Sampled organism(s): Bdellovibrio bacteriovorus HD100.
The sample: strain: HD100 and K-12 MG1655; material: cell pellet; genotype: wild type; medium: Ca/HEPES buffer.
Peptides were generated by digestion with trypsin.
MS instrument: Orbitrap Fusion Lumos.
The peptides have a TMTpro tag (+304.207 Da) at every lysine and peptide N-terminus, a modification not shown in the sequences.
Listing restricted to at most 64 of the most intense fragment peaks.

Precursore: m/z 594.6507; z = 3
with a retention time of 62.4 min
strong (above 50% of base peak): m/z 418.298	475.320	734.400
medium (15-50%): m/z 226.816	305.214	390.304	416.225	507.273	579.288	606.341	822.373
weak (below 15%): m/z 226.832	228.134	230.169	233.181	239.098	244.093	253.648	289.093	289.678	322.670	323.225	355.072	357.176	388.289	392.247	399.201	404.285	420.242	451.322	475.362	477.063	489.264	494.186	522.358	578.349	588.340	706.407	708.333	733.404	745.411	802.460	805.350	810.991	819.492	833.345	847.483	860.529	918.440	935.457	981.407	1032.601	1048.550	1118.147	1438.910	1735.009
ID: DSVQILNEYPGSR [99%]
Calculated monoisotopic mass: 1780.9280 Da
Bond coverage: 9 of 12
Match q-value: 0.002
Precursor neutral mass: 1780.930 Da
Fragment ions:
416.225 → y4+
579.288 → y5+ +Y
708.333 → y6+ +E
822.373 → y7+ +N
935.457 → y8+ +L
1048.550 → y9+ +I
420.242 → b1+ +D
507.273 → b2+ +S
606.341 → b3+ +V
734.400 → b4+ +Q
847.483 → b5+ +I
399.201 → y4-NH3+
805.350 → y7-NH3+
489.264 → b2-H2O+
392.247 → a1+
578.349 → a3+
706.407 → a4+
819.492 → a5+
228.134 → VQ internal
244.093 → NE internal
357.176 → LNE internal
305.214 → whole tag